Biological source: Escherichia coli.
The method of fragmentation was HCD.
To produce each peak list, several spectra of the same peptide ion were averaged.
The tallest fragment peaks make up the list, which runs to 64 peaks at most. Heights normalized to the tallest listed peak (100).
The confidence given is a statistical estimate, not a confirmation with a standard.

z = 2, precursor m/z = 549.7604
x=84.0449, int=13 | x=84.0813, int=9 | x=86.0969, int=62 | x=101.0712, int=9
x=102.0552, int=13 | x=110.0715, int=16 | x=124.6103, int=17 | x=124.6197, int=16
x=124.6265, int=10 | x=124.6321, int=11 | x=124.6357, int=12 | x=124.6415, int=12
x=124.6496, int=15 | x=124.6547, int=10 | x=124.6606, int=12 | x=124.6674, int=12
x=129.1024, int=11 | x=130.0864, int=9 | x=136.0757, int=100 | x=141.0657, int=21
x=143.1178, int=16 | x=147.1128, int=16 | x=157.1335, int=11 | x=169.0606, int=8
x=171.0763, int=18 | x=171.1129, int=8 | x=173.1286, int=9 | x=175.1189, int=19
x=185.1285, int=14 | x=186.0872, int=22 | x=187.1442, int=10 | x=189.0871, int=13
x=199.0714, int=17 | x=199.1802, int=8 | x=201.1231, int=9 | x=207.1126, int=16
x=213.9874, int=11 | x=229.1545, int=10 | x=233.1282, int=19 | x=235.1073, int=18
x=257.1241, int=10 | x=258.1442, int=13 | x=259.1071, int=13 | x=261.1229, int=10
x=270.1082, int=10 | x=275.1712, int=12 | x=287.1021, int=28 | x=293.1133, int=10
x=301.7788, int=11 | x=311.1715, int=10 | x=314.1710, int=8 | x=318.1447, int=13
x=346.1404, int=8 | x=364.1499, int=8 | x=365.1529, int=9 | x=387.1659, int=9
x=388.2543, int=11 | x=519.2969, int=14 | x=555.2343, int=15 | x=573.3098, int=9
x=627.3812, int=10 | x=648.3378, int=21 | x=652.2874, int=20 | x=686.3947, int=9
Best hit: ESAYEMLQK
Estimated confidence: firm
Intensity explained: 39%
Assigned peaks:
147.1128	y(1)
275.1712	y(2)
388.2543	y(3)
519.2969	y(4)
648.3378	y(5)
129.1024	y(1)-H2O
130.0864	y(1)-NH3
258.1442	y(2)-NH3
199.0714	b(2)-H2O
270.1082	b(3)-H2O
102.0552	a(1)
189.0871	a(2)
346.1404	internal-AYE-H2O
364.1499	internal-AYE
84.0449	imm. E-H2O
84.0813	imm. K-NH3
86.0969	imm. L/I
101.0712	imm. Q
136.0757	imm. Y